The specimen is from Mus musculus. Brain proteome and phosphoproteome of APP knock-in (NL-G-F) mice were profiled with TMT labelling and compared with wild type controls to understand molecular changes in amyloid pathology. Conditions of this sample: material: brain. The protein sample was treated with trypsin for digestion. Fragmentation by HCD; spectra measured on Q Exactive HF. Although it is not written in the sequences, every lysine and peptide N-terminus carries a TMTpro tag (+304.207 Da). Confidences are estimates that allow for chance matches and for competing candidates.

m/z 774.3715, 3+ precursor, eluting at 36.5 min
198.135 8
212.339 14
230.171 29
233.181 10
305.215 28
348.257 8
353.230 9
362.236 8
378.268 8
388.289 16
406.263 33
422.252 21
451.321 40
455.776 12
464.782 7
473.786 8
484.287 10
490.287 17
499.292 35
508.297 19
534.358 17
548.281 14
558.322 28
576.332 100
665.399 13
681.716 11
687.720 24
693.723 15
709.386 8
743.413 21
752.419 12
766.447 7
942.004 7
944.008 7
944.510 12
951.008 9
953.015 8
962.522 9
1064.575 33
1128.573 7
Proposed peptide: TST[Phospho]PVRS[Phospho]PGGSTMM[Oxidation]K, probability 0.40 or TST[Phospho]PVRS[Phospho]PGGSTM[Oxidation]MK, probability 0.35 or TS[Phospho]TPVRS[Phospho]PGGSTMM[Oxidation]K, probability 0.10
The peaks do not settle the modification site.
From protein: Paralemmin-1 (Palm, Q9Z0P4); Observed mass: 2320.093 Da
Peak labels under the best match:
305.215	intact tag
353.230	int PVR
378.268	a1
406.263	b1
451.321	y1
464.782	b6-H3PO4 2+
534.358	y2-CH4SO
548.281	b7-H3PO4 2+
576.332	b3-H3PO4
665.399	y3-CH4SO
766.447	y4-CH4SO
1064.575	y8-CH4SO
1128.573	y8